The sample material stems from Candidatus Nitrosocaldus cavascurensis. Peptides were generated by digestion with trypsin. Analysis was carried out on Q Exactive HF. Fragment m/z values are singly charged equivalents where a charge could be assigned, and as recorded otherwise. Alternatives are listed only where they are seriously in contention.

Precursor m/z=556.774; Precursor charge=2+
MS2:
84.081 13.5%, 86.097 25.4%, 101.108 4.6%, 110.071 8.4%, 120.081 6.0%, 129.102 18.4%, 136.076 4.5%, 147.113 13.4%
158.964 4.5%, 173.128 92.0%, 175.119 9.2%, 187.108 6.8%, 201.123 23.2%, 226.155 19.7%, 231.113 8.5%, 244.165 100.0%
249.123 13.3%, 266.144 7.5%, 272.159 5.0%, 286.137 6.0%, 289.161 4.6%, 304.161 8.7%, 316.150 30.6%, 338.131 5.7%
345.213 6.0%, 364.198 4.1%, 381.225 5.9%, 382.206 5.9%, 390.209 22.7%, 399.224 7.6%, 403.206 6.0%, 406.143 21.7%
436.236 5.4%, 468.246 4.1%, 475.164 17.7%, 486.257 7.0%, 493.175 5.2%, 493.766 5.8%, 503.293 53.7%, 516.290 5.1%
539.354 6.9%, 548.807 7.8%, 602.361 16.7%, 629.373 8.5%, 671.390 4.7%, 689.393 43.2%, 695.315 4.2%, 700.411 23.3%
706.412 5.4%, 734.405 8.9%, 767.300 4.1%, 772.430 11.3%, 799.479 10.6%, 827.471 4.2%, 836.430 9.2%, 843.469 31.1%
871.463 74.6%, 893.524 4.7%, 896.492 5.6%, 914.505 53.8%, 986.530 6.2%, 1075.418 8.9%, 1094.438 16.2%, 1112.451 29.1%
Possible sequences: {"EFM[Oxidation]SVLTNR": "near certain, 99%"}
Modified residues: oxidation on M3; Calculated mass: 1111.5332 Da; Explained intensity: 24%; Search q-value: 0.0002; Source protein: Putative radical SAM domain protein (NCAV_0882, A0A2K5AR36); Position in protein: 194-202; Neutral mass: 1111.533 Da; Residues the ladder does not order: E1-F2
Fragment ions: 86.097 immonium L/I, 120.081 immonium F, 175.119 y1, 249.123 a2, 289.161 y2, 390.209 y3, 406.143 b3-18, 493.175 b4-18, 503.293 y4, 602.361 y5, 689.393 y6, 772.430 y7-64, 836.430 y7